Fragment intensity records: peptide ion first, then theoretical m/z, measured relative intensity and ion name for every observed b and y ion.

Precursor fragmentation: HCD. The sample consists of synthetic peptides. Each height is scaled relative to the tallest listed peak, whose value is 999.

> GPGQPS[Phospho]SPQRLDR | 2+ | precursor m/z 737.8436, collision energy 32
155.081[80] "b2+"
175.119[999] "y1+"
212.103[80] "b3+"
290.146[70] "y2+"
340.162[629] "b4+"
403.230[110] "y3+"
436.241[110] "y7++"
593.274[70] "b11++"
660.806[300] "y11++"
784.442[110] "y6+"
871.474[150] "y7+"
1135.526[190] "y9+"
1300.568[90] "b12+"

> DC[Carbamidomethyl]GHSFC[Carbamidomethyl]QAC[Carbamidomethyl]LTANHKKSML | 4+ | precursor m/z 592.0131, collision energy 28
132.102[106] "y1+"
276.065[106] "b2+"
352.626[59] "b6++"
432.642[129] "b7++"
434.893[82] "y11+++"
458.572[35] "y12+++"
464.755[35] "y8++"
470.145[35] "b4+"
478.269[47] "y4+"
496.671[153] "b8++"
515.279[294] "y9++"
532.190[118] "b9++"
554.602[71] "y14+++"
557.177[35] "b5+"
571.821[376] "y10++"
606.364[47] "y5+"
651.836[999] "y11++"
687.355[729] "y12++"
697.329[200] "y18+++"
704.246[129] "b6+"
751.384[129] "y13++"
831.400[82] "y14++"
864.276[153] "b7+"
928.503[47] "y8+"
992.335[82] "b8+"
1029.551[47] "y9+"
1063.372[47] "b9+"

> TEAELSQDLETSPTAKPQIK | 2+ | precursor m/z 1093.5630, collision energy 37
147.113[70] "y1+"
231.098[669] "b2+"
260.197[190] "y2+"
302.135[480] "b3+"
388.255[50] "y3+"
431.177[310] "b4+"
485.308[999] "y4+"
544.261[50] "b5+"
613.403[230] "y5+"
631.293[40] "b6+"
684.440[80] "y6+"
785.488[40] "y7+"
874.379[60] "b8+"
882.541[260] "y8+"
969.573[160] "y9+"
1070.620[170] "y10+"
1199.663[120] "y11+"
1312.747[130] "y12+"
1427.774[90] "y13+"
1642.865[80] "y15+"

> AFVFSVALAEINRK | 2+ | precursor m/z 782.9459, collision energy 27
219.113[529] "b2+"
318.181[529] "b3+"
417.257[118] "y3+"
465.250[118] "b4+"
530.341[176] "y4+"
550.825[176] "y10++"
552.282[118] "b5+"
624.359[470] "y11++"
651.350[59] "b6+"
659.383[294] "y5+"
673.893[411] "y12++"
722.387[118] "b7+"
730.421[646] "y6+"
747.427[59] "y13++"
843.505[529] "y7+"
914.542[999] "y8+"
1013.610[294] "y9+"
1100.642[529] "y10+"
1247.711[411] "y11+"
1346.779[59] "y12+"

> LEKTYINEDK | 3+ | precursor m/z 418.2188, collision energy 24
147.113[120] "y1+"
243.134[140] "b2+"
253.116[30] "y4++"
262.140[320] "y2+"
309.658[50] "y5++"
318.174[20] "b5++"
371.229[30] "b3+"
374.716[10] "b6++"
391.182[130] "y3+"
472.277[50] "b4+"
505.225[999] "y4+"
505.761[509] "y8++"
553.772[10] "b9++"
570.283[579] "y9++"
618.309[230] "y5+"
635.340[250] "b5+"
748.424[30] "b6+"
781.373[130] "y6+"
882.420[280] "y7+"

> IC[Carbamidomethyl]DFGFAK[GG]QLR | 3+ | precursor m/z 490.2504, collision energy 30
175.119[380] "y1+"
274.122[250] "b2+"
288.203[400] "y2+"
329.703[170] "y4++"
365.222[300] "y5++"
389.149[180] "b3+"
416.262[879] "y3+"
438.756[200] "y6++"
467.267[200] "y7++"
536.217[60] "b4+"
540.801[290] "y8++"
593.239[220] "b5+"
598.315[160] "y9++"
658.399[879] "y4+"
678.330[549] "y10++"
729.437[999] "y5+"
740.307[90] "b6+"
811.344[30] "b7+"
876.505[380] "y6+"
933.526[719] "y7+"
1080.595[230] "y8+"
1181.541[20] "b9+"
1195.622[50] "y9+"

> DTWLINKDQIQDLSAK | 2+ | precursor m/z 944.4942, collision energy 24
147.113[130] "y1+"
218.150[170] "y2+"
305.182[430] "y3+"
403.161[609] "b3+"
418.266[400] "y4+"
516.245[889] "b4+"
533.293[230] "y5+"
629.329[380] "b5+"
630.333[160] "y11++"
661.352[290] "y6+"
678.351[90] "b11++"
686.875[310] "y12++"
735.865[170] "b12++"
743.417[440] "y13++"
774.436[100] "y7+"
835.923[100] "b14++"
836.457[509] "y14++"
871.467[110] "b7+"
886.981[819] "y15++"
902.494[260] "y8+"
986.494[240] "b8+"
1017.521[500] "y9+"
1114.553[150] "b9+"
1145.616[330] "y10+"
1227.637[230] "b10+"
1259.659[999] "y11+"
1372.743[430] "y12+"
1470.722[340] "b12+"
1485.827[110] "y13+"
1583.806[180] "b13+"
1670.838[50] "b14+"
1741.875[110] "b15+"

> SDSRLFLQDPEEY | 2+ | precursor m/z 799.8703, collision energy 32
182.081[340] "y1+"
203.066[30] "b2+"
311.124[90] "y2+"
410.222[20] "b7++"
440.166[20] "y3+"
446.199[130] "b4+"
531.764[70] "b9++"
537.219[400] "y4+"
559.283[120] "b5+"
580.291[30] "b10++"
644.812[20] "b11++"
652.246[70] "y5+"
706.352[250] "b6+"
819.436[280] "b7+"
947.495[470] "b8+"
1062.521[999] "b9+"
1159.574[20] "b10+"
1288.617[170] "b11+"
1417.659[60] "b12+"

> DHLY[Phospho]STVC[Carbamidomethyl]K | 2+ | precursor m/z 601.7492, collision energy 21
147.113[180] "y1+"
253.093[819] "b2+"
307.143[260] "y2+"
366.177[340] "b3+"
544.236[769] "y8++"
594.292[160] "y5+"
609.207[150] "b4+"
837.321[490] "y6+"
896.355[190] "b7+"
950.405[999] "y7+"
1056.386[240] "b8+"

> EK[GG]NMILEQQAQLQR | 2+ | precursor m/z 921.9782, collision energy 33
175.119[110] "y1+"
303.178[100] "y2+"
372.188[120] "b2+"
416.262[110] "y3+"
486.231[90] "b3+"
544.320[110] "y4+"
615.357[160] "y5+"
617.271[50] "b4+"
730.355[30] "b5+"
743.416[160] "y6+"
843.439[20] "b6+"
871.474[340] "y7+"
1000.517[519] "y8+"
1113.601[999] "y9+"
1226.685[430] "y10+"
1357.726[210] "y11+"
1471.769[310] "y12+"

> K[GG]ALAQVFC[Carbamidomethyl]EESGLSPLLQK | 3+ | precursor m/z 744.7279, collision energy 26
147.113[350] "y1+"
275.171[240] "y2+"
299.700[40] "y5++"
313.685[50] "b5++"
314.182[70] "b2+"
363.219[90] "b6++"
388.255[240] "y3+"
399.758[20] "y7++"
427.266[130] "b3+"
436.753[120] "b7++"
471.785[30] "y9++"
498.303[150] "b4+"
501.340[20] "y4+"
516.768[120] "b8++"
581.290[110] "b9++"
598.392[839] "y5+"
626.362[350] "b5+"
645.811[180] "b10++"
680.842[230] "y12++"
685.424[999] "y6+"
689.327[100] "b11++"
717.838[110] "b12++"
725.430[929] "b6+"
754.377[110] "y13++"
774.380[260] "b13++"
798.508[290] "y7+"
803.911[70] "y14++"
817.896[100] "b14++"
855.530[899] "y8+"
922.964[60] "b16++"
942.562[889] "y9+"
979.506[60] "b17++"
1032.530[170] "b8+"
1043.536[100] "b18++"
1071.604[370] "y10+"
1161.572[140] "b9+"
1200.647[280] "y11+"
1290.615[60] "b10+"
1360.678[190] "y12+"
1434.668[40] "b12+"

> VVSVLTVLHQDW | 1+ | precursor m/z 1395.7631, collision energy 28
199.144[20] "b2+"
205.097[30] "y1+"
286.176[30] "b3+"
385.245[50] "b4+"
448.183[90] "y3+"
498.329[60] "b5+"
585.242[999] "y4+"
599.376[140] "b6+"
698.326[629] "y5+"
698.445[110] "b7+"
797.394[170] "y6+"
811.529[140] "b8+"
898.442[210] "y7+"
948.588[430] "b9+"
1011.526[130] "y8+"
1076.646[440] "b10+"
1110.594[70] "y9+"
1191.673[430] "b11+"
1197.626[90] "y10+"

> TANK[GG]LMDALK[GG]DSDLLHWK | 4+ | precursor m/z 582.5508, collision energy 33
147.113[290] "y1+"
173.092[769] "b2+"
235.629[120] "y3++"
265.140[50] "b4++"
287.135[70] "b3+"
292.171[60] "y4++"
300.164[90] "y7+++"
333.192[929] "y2+"
348.713[150] "y5++"
444.716[70] "b7++"
449.743[90] "y7++"
456.914[70] "y10+++"
470.251[919] "y3+"
480.593[70] "y11+++"
507.256[240] "y8++"
529.273[410] "b4+"
583.335[679] "y4+"
600.310[160] "y14+++"
628.325[999] "y9++"
642.357[529] "b5+"
684.867[509] "y10++"
696.419[360] "y5+"
720.386[350] "y11++"
773.397[80] "b6+"
777.899[549] "y12++"
811.446[180] "y6+"
843.419[490] "y13++"
898.478[539] "y7+"
899.961[210] "y14++"
959.461[100] "b8+"
1013.505[949] "y8+"
1255.643[300] "y9+"

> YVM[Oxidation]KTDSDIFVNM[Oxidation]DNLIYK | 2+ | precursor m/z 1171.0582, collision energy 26
310.176[833] "y2+"
410.174[500] "b3+"
423.260[333] "y3+"
538.269[166] "b4+"
639.317[333] "b5+"
650.387[666] "y5+"
754.344[500] "b6+"
912.450[166] "y7+"
956.403[500] "b8+"
959.932[333] "b16++"
966.475[166] "y16++"
1026.492[999] "y8+"
1039.992[833] "y17++"
1069.487[666] "b9+"
1125.561[500] "y9+"
1216.555[333] "b10+"
1272.629[999] "y10+"
1315.624[500] "b11+"
1385.713[500] "y11+"
1587.772[500] "y13+"
1702.799[333] "y14+"
1803.847[333] "y15+"